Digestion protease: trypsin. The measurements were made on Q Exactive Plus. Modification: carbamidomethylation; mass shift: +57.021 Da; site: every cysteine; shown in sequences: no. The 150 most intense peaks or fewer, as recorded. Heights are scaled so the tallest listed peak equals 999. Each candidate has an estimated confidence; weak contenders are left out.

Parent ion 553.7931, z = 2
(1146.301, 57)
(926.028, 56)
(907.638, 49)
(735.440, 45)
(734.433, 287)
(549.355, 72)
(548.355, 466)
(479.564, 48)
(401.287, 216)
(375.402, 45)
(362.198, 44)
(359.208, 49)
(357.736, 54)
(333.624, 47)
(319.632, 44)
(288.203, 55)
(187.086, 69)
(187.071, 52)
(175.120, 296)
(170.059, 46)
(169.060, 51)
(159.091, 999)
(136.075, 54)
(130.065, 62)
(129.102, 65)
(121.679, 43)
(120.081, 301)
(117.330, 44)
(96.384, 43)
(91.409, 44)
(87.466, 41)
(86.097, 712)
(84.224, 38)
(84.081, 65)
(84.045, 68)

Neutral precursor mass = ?
1105.572 Da = 2 × (m/z − 1.00728).

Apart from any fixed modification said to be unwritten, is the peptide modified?
Negative.

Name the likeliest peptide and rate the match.
EGWWFLLR - 99%

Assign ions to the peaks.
[(175.120, "y1"), (288.203, "y2"), (401.287, "y3"), (548.355, "y4"), (734.433, "y5"), (187.071, "b2"), (359.208, "y5-NH3(2+)"), (169.060, "b2-H2O"), (84.045, "E-H2O immonium"), (86.097, "L/I immonium"), (120.081, "F immonium"), (159.091, "W immonium"), (549.355, "y4 iso1"), (735.440, "y5 iso1")]

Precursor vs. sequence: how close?
Since the calculated m/z is 553.7927, the error works out to +0.7 ppm.

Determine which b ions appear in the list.
b2.

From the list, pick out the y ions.
y1, y2, y3, y4 and y5.